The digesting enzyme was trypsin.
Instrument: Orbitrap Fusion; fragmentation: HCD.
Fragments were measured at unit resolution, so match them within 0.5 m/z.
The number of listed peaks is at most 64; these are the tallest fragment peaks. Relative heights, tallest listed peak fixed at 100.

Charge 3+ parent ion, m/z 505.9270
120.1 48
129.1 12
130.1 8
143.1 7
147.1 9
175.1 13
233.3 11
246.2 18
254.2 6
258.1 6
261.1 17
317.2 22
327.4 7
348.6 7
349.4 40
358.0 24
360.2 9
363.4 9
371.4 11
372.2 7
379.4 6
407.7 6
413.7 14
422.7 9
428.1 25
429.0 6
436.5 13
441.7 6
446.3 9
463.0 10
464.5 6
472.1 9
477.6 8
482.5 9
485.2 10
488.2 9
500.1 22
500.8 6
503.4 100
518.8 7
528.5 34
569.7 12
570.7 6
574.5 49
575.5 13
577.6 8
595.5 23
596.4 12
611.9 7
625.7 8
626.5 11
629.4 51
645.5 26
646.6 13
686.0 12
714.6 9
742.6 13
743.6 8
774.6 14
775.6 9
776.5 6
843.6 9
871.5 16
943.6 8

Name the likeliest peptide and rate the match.
* VRAPNGFEAAGEAAR - 99%

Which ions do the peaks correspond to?
120.1 imm(F)
175.1 y1
246.2 y2
317.2 y3
327.4 b3
436.5 b8^2
446.3 y4
463.0 b9-H2O^2
472.1 b9^2
500.1 prec-H2O^3
503.4 y5
574.5 y6
575.5 y6+i
595.5 b6 or y12^2
645.5 y7
646.6 y7+i
742.6 b7
743.6 b7+i
774.6 y8
775.6 y8+i
871.5 b8

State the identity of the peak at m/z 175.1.
The annotation at m/z 175.1 is y1, which stands for the last residue (R), charge 1+.

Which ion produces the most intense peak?
At m/z 503.4: y5, corresponding to the last 5 residues (GEAAR), charge 1+.

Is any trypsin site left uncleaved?
Count: 1. Location: after R2.